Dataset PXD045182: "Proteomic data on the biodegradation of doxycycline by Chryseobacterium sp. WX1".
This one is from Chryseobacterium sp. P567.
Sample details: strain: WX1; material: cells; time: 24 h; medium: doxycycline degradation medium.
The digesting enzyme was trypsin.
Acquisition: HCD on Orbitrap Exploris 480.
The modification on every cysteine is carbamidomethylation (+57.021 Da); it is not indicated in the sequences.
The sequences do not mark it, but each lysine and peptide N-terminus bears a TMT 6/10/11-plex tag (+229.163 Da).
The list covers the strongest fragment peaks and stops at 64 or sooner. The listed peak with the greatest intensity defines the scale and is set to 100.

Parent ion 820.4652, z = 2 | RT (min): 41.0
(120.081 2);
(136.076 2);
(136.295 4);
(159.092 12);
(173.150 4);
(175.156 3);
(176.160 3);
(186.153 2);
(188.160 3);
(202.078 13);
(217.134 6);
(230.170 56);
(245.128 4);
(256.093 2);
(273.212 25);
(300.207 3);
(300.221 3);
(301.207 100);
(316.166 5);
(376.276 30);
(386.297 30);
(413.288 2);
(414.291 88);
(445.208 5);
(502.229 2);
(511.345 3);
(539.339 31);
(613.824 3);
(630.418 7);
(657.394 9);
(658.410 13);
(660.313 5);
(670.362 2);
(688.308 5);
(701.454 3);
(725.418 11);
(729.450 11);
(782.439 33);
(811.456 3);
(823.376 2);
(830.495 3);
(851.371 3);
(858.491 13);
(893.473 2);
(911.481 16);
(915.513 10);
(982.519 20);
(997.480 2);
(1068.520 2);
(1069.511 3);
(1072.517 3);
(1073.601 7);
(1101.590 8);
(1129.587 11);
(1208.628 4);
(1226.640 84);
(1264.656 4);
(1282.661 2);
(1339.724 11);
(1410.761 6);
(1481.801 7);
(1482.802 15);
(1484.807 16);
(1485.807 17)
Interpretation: ALPFAEGWYK - 0.99
Modifications: only the fixed ones | Molecular formula: C75[13C]8H120N14[15N]2O18 | Calculated mass: 1638.9176 Da | Protein: Uncharacterized protein (EG352_04105, A0A1Z3W0N0) | Protein positions: 292-301 | Observed mass: 1638.916 Da | Stretches of unproven order: none
Peak identities:
(120.081 2) [imm F];
(136.076 2) [imm Y];
(136.295 4) [unassigned];
(159.092 12) [imm W];
(173.150 4) [unassigned];
(175.156 3) [unassigned];
(176.160 3) [unassigned];
(186.153 2) [unassigned];
(188.160 3) [unassigned];
(202.078 13) [unassigned];
(217.134 6) [internal PF-CO];
(230.170 56) [intact tag];
(245.128 4) [internal PF];
(256.093 2) [unassigned];
(273.212 25) [a1];
(300.207 3) [unassigned];
(300.221 3) [unassigned];
(301.207 100) [b1];
(316.166 5) [internal PFA];
(376.276 30) [y1];
(386.297 30) [a2];
(413.288 2) [unassigned];
(414.291 88) [b2];
(445.208 5) [internal PFAE];
(502.229 2) [internal PFAEG];
(511.345 3) [b3];
(539.339 31) [y2];
(613.824 3) [y8(2+)];
(630.418 7) [a4];
(657.394 9) [unassigned];
(658.410 13) [b4];
(660.313 5) [unassigned];
(670.362 2) [y9(2+)];
(688.308 5) [internal PFAEGW];
(701.454 3) [a5];
(725.418 11) [y3];
(729.450 11) [b5];
(782.439 33) [y4];
(811.456 3) [p-H2O(2+)];
(823.376 2) [unassigned];
(830.495 3) [a6];
(851.371 3) [unassigned];
(858.491 13) [b6];
(893.473 2) [y5-H2O];
(911.481 16) [y5];
(915.513 10) [b7];
(982.519 20) [y6];
(997.480 2) [unassigned];
(1068.520 2) [unassigned];
(1069.511 3) [unassigned];
(1072.517 3) [unassigned];
(1073.601 7) [a8];
(1101.590 8) [b8];
(1129.587 11) [y7];
(1208.628 4) [y8-H2O];
(1226.640 84) [y8];
(1264.656 4) [b9];
(1282.661 2) [unassigned];
(1339.724 11) [y9];
(1410.761 6) [unassigned];
(1481.801 7) [unassigned];
(1482.802 15) [unassigned];
(1484.807 16) [unassigned];
(1485.807 17) [unassigned]